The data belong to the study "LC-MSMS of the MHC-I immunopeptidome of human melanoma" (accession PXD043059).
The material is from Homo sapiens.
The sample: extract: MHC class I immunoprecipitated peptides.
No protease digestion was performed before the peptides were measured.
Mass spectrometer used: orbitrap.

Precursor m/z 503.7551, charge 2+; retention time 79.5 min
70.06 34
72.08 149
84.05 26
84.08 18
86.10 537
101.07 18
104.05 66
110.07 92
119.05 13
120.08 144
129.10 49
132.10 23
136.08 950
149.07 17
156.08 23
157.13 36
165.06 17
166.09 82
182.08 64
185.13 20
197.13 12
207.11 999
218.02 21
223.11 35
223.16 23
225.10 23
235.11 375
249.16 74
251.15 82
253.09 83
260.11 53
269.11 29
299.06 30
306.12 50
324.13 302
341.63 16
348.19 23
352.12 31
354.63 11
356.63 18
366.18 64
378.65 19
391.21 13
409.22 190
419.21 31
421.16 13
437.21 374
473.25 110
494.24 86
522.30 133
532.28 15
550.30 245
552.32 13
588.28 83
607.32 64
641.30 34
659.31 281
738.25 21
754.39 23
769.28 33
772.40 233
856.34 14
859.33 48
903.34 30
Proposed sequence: AYIADHLGF (very strong, 99%)
Formula: C48H67N11O13
Monoisotopic mass: 1005.4920 Da
Mass error: +3.6 ppm
Matched intensity: 73%
Bond coverage: 6 of 8
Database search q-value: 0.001
Protein match: Ankyrin-2 (ANK2, Q01484)
Position in protein: 3574-3582
Taxon: Homo sapiens
Residues whose order the peaks leave open: A1-Y2, H6-L7
Assigned peaks:
207.11 → a2
136.08 → Imm-Y
86.10 → Imm-L/I
235.11 → b2
437.21 → internal-IADH
324.13 → internal-ADH
659.31 → y6
772.40 → y7
120.08 → Imm-F
473.25 → y4
110.07 → Imm-H
253.09 → internal-DH
588.28 → y5
166.09 → y1
251.15 → internal-HL
366.18 → internal-DHL
157.13 → internal-IA-CO
223.11 → y2
641.30 → y6-H2O
754.39 → y7-H2O
223.16 → internal-HL-CO
348.19 → b3
225.10 → internal-DH-CO
185.13 → internal-IA